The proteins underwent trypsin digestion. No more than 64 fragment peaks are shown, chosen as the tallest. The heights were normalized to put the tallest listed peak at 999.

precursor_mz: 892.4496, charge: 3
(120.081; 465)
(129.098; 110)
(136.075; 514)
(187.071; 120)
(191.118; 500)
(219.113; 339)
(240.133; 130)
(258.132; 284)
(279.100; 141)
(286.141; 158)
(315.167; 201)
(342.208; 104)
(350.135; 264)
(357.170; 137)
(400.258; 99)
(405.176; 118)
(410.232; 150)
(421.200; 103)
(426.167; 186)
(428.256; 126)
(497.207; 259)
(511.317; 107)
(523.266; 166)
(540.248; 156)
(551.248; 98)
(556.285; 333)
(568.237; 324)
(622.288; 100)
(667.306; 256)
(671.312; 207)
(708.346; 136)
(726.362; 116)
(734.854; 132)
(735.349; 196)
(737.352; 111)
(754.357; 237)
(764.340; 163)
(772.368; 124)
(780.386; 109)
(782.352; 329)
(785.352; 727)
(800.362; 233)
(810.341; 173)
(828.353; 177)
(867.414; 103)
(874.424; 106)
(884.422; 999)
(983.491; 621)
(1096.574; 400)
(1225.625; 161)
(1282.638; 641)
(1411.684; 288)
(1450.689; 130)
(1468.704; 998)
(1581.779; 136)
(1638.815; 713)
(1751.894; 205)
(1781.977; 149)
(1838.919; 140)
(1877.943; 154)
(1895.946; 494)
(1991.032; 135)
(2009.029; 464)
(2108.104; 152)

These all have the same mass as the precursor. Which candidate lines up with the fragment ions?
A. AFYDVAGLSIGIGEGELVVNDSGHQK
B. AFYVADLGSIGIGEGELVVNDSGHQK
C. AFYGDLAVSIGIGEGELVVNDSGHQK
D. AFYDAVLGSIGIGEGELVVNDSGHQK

Result: D, AFYDAVLGSIGIGEGELVVNDSGHQK.

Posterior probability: 99%
Peaks accounted for:
120.081  immonium F
136.075  immonium Y
187.071  int. DA
191.118  a2
219.113  b2
279.100  int. YD
286.141  int. DAV
315.167  int. GSIG
350.135  int. YDA
426.167  int. FYD
497.207  b4
540.248  a5
556.285  y5
568.237  b5
667.306  b6
671.312  y6
734.854  y14++
780.386  b7
785.352  y7
884.422  y8
983.491  y9
1096.574  y10
1225.625  y11
1282.638  y12
1411.684  y13
1450.689  y14-H2O
1468.704  y14
1581.779  y15
1638.815  y16
1751.894  y17
1838.919  y18
1877.943  y19-H2O
1895.946  y19
1991.032  y20-H2O
2009.029  y20
2108.104  y21